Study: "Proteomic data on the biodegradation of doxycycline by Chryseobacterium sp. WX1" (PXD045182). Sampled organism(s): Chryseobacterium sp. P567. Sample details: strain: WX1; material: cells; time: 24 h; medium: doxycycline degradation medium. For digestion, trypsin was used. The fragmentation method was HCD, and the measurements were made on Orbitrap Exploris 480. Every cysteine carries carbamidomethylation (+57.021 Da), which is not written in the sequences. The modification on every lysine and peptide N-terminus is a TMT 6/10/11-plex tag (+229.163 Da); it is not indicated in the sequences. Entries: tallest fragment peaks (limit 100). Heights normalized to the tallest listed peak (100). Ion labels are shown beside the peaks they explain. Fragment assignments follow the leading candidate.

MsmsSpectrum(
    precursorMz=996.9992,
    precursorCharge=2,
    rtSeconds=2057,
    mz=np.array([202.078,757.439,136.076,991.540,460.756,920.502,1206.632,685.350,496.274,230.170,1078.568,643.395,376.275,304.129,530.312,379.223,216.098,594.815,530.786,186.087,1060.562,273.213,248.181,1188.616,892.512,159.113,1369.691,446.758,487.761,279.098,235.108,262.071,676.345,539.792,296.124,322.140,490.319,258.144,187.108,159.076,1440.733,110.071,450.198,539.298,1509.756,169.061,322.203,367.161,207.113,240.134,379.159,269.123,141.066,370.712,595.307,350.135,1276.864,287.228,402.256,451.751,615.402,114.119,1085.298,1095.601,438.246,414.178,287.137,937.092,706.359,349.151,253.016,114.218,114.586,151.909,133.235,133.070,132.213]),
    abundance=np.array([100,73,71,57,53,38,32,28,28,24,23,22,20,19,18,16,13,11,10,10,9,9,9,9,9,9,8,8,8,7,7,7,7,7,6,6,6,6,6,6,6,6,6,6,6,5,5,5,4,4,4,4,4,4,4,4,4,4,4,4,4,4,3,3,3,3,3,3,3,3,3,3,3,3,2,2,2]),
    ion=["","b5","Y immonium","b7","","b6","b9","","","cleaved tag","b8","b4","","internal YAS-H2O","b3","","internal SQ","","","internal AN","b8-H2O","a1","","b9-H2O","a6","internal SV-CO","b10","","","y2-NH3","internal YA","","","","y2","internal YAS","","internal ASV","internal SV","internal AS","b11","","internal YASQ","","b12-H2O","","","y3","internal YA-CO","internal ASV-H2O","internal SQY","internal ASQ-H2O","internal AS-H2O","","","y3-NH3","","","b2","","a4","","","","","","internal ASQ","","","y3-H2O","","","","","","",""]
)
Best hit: ATQLNYASQYASVANY 0.99
Chemical formula: C86[13C]4H134N21[15N]O29; Calculated monoisotopic mass: 1991.9792 Da; Error: +2.4 ppm; Share of listed intensity explained: 58%; Bonds covered: 12 of 15; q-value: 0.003; Neutral mass: 1991.984 Da; Specificity: one end was not made by the enzyme